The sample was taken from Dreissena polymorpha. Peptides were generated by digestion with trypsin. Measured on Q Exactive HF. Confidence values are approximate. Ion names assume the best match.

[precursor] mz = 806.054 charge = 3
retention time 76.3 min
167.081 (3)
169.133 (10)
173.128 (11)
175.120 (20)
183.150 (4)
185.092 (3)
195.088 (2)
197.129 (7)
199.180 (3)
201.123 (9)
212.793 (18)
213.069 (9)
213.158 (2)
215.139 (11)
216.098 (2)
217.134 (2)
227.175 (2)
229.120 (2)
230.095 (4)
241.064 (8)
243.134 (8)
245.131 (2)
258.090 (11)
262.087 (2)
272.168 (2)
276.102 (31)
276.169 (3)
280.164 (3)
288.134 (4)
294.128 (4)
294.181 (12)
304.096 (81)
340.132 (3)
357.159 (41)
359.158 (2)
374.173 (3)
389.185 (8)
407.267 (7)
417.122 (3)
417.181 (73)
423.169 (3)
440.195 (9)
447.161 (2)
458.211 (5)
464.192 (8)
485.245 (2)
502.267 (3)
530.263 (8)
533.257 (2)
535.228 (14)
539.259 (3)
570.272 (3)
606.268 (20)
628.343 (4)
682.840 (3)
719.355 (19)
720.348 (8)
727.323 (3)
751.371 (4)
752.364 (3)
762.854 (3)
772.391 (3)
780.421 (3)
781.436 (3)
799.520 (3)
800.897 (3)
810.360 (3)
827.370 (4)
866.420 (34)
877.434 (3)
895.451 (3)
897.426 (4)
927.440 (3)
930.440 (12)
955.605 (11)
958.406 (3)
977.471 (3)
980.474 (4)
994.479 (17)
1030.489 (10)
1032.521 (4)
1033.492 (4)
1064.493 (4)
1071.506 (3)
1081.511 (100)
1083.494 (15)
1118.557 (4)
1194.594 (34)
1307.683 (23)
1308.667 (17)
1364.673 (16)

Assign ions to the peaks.
  294.181 y2
  407.267 y3
  780.421 y6
  895.451 y7
  1032.521 y8
  1364.673 y11
  682.840 y11++
  751.371 y12++
  800.897 y13++
  930.440 y16++
  1030.489 y18++
  258.090 b2
  357.159 b3
  458.211 b4
  276.169 y2-H2O
  877.434 y7-H2O
  1071.506 y19-NH3++
  440.195 b4-H2O
  539.259 b5-H2O
  897.426 b9-H2O
  810.360 b15-NH3++
  230.095 a2

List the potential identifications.
C(cam)PVTVSGDVHGQFHDLMELFK
Estimated confidence: high, 99%
Other candidates: n/a

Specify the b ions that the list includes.
b2, b3 and b4.

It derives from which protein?
Serine/threonine-protein phosphatase (DPMN_025473, A0A9D4LR63), residues 51 to 71.

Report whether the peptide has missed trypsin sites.
Missed cleavages: none.